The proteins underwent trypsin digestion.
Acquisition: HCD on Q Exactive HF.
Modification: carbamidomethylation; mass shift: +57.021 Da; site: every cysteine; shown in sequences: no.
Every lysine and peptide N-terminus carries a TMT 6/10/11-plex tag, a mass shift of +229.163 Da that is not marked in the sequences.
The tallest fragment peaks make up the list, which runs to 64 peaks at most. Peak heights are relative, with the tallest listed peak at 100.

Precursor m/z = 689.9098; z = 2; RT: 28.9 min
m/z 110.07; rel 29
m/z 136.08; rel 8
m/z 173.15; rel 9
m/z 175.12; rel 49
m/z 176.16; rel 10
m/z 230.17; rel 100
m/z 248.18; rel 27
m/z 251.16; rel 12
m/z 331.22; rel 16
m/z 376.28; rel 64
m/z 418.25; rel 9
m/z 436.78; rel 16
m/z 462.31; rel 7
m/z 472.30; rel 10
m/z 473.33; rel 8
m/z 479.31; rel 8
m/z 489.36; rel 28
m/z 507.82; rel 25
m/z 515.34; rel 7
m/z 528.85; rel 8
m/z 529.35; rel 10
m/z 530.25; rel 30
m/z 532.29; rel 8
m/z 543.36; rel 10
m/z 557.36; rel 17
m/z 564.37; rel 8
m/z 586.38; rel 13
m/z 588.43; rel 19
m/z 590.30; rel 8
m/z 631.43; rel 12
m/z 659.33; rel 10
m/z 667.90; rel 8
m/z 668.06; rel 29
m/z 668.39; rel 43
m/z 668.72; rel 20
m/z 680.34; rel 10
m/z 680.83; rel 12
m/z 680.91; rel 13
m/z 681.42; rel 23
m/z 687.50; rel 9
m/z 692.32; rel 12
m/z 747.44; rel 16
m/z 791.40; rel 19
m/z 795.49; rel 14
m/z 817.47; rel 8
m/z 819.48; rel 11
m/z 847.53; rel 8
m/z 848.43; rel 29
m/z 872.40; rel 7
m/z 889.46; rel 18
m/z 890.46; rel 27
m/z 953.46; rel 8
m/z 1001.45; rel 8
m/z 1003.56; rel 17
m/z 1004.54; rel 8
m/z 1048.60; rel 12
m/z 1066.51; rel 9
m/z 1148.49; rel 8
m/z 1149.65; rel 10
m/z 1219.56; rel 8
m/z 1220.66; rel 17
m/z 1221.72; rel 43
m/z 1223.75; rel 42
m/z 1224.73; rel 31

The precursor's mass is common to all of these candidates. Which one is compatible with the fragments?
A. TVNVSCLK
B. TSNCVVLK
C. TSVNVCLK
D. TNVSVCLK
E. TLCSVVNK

B fits best.

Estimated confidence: 99%
Matched peaks: tag ion (230.17) | b(1) (331.22) | y(1) (376.28) | b(2) (418.25) | y(2) (489.36) | b(3) (532.29) | y(3) (588.43) | prec-18^2+ (680.91) | y(4) (687.50) | b(4) (692.32) | b(5) (791.40) | y(5) (847.53) | b(6) (890.46) | b(7) (1003.56) | y(7) (1048.60)